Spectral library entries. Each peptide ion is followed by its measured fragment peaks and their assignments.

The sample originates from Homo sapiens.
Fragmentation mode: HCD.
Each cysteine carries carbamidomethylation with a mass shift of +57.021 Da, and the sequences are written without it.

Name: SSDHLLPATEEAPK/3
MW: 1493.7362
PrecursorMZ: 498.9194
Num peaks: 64
110.071 19 immonium H
119.082 17
120.081 11
129.102 29 y1-H2O
141.102 10 int(PA-CO)
147.113 17 y1
157.133 16
169.096 14 int(PA)
185.129 17
195.076 10
201.122 9
203.101 7 int(TE-CO)
223.154 8 int(HL-CO)
226.154 11 y2-H2O
230.113 30
231.097 5 int(TE)
244.165 58 y2
251.149 12 int(HL)
304.655 5
313.168 60
315.203 17 y3
319.148 12
361.197 9
375.692 19 b7 2+
382.699 12
399.160 11 a4
412.710 50 y8-H2O 2+
421.715 39 y8 2+
426.232 8 y4-H2O
427.156 22 b4
438.270 12
444.244 24 y4
460.580 5
492.914 11 prec-H2O 3+
495.217 10
496.991 8
512.245 26 a5
524.208 5
540.239 77 b5
555.273 10 y5-H2O
573.285 31 y5
581.257 11
595.246 7
599.264 9 int(PATEEA)
617.306 5
625.323 14
635.341 10
637.294 9
653.323 100 b6
674.334 66 y6
681.355 8
689.861 18
690.363 22
727.361 23 y7-H2O
729.367 10
733.378 15
745.371 39 y7
764.387 16
789.916 9
796.431 17
797.425 5
821.421 9 b8
824.417 26 y8-H2O
842.422 37 y8
Estimated probability: 99%